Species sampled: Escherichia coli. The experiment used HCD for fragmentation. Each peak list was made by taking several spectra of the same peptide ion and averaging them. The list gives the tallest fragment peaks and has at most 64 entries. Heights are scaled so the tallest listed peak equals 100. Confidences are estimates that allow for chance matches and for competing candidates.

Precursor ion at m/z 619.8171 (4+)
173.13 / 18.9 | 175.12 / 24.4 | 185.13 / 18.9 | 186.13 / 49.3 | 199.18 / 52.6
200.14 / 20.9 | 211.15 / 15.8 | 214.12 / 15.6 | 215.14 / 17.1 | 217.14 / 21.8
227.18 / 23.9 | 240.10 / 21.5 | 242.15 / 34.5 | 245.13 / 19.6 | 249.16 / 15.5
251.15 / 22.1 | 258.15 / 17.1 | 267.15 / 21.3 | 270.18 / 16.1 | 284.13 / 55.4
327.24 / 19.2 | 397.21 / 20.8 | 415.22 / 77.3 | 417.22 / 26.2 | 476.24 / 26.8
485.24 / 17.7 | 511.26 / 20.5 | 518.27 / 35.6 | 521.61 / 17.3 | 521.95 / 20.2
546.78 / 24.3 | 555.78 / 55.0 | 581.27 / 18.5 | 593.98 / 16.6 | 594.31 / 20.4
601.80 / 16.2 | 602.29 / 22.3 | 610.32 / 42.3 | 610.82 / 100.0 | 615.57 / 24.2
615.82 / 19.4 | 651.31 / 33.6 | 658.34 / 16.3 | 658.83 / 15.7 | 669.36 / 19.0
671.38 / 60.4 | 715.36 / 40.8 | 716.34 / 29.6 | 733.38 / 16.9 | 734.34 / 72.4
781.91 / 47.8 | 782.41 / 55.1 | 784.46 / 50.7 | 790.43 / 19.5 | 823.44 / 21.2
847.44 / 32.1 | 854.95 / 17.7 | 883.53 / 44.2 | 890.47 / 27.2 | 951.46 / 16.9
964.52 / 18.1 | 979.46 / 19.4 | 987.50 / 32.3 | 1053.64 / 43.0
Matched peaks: 175.12 (y1) | 199.18 (a2) | 227.18 (b2) | 417.22 (y3) | 518.27 (y4) | 601.80 (b10²⁺) | 602.29 (y5-NH3) | 615.57 (p-NH3⁴⁺) | 615.82 (p-NH3⁴⁺ 13C) | 658.34 (b11²⁺) | 715.36 (b12²⁺) | 716.34 (y6-H2O) | 734.34 (y6) | 847.44 (y7)
Leading candidate: LLDDGKEHFFINISLDTTNQR
Confidence: 90%
Elemental formula: C109H170N30O36 | Explained intensity: 23% | Bond coverage: 9 of 20